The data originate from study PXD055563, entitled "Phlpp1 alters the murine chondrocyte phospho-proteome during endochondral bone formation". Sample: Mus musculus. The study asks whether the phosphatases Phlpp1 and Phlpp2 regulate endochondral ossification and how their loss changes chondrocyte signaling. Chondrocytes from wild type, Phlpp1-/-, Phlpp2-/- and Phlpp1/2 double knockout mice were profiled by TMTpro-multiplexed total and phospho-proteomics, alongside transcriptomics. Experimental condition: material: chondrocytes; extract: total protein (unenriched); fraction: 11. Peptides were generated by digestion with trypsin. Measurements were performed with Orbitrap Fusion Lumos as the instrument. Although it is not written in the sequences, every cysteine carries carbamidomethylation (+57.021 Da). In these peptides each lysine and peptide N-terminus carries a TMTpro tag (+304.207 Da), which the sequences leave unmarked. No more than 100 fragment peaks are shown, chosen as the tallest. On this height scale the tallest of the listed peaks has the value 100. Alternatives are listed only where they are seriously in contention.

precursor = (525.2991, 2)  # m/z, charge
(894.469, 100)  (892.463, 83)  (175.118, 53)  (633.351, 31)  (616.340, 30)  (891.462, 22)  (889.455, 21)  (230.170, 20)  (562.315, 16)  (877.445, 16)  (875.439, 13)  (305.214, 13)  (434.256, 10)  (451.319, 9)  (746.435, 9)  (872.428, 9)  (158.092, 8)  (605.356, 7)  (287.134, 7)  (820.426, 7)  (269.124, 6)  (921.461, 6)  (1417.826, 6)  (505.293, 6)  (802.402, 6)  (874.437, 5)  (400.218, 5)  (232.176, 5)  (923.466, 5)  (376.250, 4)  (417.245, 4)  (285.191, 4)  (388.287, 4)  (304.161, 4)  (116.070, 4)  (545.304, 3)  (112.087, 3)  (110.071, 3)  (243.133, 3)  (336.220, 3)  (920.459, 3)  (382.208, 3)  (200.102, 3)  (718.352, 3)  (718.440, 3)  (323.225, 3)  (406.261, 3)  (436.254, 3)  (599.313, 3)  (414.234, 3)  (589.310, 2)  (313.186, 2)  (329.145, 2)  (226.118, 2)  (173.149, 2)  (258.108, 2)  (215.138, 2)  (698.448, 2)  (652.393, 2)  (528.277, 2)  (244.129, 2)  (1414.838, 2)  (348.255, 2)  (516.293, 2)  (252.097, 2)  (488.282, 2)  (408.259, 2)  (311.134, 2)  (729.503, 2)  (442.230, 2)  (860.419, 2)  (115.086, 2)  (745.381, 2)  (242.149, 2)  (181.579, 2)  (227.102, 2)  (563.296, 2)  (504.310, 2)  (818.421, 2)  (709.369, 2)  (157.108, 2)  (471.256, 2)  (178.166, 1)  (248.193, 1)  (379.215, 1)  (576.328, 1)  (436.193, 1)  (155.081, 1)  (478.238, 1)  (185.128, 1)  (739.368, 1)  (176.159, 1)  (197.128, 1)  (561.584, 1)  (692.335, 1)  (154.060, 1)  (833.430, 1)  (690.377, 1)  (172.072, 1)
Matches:
  EAGALER, probability 75%
  EAGAIER, probability 25%
Precursor neutral mass: 1048.584 Da
Fragment annotation, assuming the first: [(175.12, "y1"), (304.16, "y2"), (417.25, "y3"), (488.28, "y4"), (545.30, "y5"), (616.34, "y6"), (434.26, "b1"), (505.29, "b2"), (562.32, "b3"), (633.35, "b4"), (746.44, "b5"), (157.11, "y1-H2O"), (158.09, "y1-NH3"), (287.13, "y2-NH3"), (400.22, "y3-NH3"), (471.26, "y4-NH3"), (528.28, "y5-NH3"), (599.31, "y6-NH3"), (406.26, "a1"), (605.36, "a4"), (718.44, "a5"), (516.29, "parent-H2O²⁺"), (200.10, "int. AGA"), (242.15, "int. GAL"), (313.19, "int. AGAL"), (112.09, "imm(R-NH3)"), (305.21, "tag ion")]